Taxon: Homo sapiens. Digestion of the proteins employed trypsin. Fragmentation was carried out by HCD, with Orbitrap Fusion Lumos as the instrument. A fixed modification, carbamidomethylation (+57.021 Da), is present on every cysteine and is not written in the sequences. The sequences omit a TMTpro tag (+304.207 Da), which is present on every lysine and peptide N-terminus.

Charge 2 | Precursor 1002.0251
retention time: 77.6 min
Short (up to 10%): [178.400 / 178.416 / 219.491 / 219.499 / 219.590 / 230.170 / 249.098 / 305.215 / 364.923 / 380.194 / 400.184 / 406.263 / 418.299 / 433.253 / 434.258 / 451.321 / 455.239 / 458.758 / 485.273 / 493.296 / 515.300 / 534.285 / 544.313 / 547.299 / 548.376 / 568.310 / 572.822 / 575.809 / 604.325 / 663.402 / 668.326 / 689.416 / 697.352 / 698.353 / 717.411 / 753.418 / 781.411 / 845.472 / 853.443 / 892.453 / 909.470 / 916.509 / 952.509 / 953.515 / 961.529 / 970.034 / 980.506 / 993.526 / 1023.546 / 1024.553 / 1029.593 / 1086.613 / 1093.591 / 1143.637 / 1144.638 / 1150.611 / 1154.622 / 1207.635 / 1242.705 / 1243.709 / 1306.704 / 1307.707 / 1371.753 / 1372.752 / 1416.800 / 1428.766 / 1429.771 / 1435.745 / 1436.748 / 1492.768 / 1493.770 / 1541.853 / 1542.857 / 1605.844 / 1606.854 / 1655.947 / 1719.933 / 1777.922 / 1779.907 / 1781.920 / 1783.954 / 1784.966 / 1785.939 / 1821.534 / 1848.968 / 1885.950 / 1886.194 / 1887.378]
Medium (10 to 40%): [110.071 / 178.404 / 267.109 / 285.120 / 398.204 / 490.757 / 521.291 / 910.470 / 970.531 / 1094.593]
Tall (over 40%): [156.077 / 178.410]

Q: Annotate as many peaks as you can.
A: 110.07 imm H; 156.08 y_1; 267.11 y_2-H2O; 285.12 y_2; 305.22 whole tag; 380.19 y_3-H2O; 398.20 y_3; 406.26 b_1; 493.30 a_2; 521.29 b_2; 568.31 y_5; 604.33 b_3-CH4SO; 668.33 b_3; 697.35 y_6; 717.41 b_4-CH4SO; 753.42 a_4; 781.41 b_4; 845.47 b_5-CH4SO; 853.44 y_8; 909.47 b_5; 910.47 y_9; 916.51 b_6-CH4SO; 952.51 a_6; 970.03 prec-CH4SO 2+; 980.51 b_6; 1023.55 y_10; 1024.55 y_10 isotope; 1029.59 b_7-CH4SO; 1086.61 b_8-CH4SO; 1093.59 b_7; 1094.59 y_11; 1143.64 b_9-CH4SO; 1144.64 b_9-CH4SO isotope; 1150.61 b_8; 1207.64 b_9; 1242.71 b_10-CH4SO; 1243.71 b_10-CH4SO isotope; 1306.70 b_10; 1371.75 b_11-CH4SO; 1428.77 b_12-CH4SO; 1435.75 b_11; 1436.75 b_11 isotope; 1492.77 b_12; 1541.85 b_13-CH4SO; 1542.86 b_13-CH4SO isotope; 1605.84 b_13

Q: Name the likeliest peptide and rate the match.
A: TDM(+15.99)IQALGGVEGILEH
Probability correct: 99%
Lower-ranked matches: n/a

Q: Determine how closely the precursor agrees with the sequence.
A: Taking 1002.0256 as the calculated m/z, the error equals -0.5 ppm.

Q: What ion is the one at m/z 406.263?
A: m/z 406.263 represents b_1, namely the first residue (T), charge 1+.

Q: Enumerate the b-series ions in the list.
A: b1, b2, b3, b4, b5, b6, b7, b8, b9, b10, b11, b12 and b13.